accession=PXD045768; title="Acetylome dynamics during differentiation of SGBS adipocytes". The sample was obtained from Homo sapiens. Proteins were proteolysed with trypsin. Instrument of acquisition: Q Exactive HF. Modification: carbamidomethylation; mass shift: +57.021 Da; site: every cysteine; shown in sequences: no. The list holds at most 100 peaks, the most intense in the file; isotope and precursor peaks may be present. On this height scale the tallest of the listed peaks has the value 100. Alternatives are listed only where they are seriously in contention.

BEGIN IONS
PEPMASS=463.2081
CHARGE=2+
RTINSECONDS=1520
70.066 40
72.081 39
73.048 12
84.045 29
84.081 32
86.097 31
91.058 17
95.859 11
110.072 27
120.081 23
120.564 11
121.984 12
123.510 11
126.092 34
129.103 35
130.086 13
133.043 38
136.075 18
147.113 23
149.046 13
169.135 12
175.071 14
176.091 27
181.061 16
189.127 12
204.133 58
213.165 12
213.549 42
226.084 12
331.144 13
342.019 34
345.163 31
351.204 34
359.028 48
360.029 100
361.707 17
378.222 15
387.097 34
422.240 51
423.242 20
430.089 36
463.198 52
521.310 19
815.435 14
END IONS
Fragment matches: 204.133 (y2); 422.240 (y4); 72.081 (imm. V); 133.043 (imm. C(cam)); 129.103 (y1-H2O); 387.097 (b3-H2O); 351.204 (y3); 84.081 (imm. K-NH3); 84.045 (imm. E-H2O); 120.081 (imm. F); 147.113 (y1); 423.242 (y4 iso1); 521.310 (y5); 331.144 (int CVA); 130.086 (y1-NH3)
ID: EDCVAFGK, probability 99%
Modified residues: only the fixed ones | Molecular formula: C39H60N10O14S | Explained intensity: 39% | Backbone bonds with an ion: 5 of 7 | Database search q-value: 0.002 | Species: Homo sapiens | Peptide ends: one end was not made by the enzyme | Order not fixed by the main ion series: E1-C3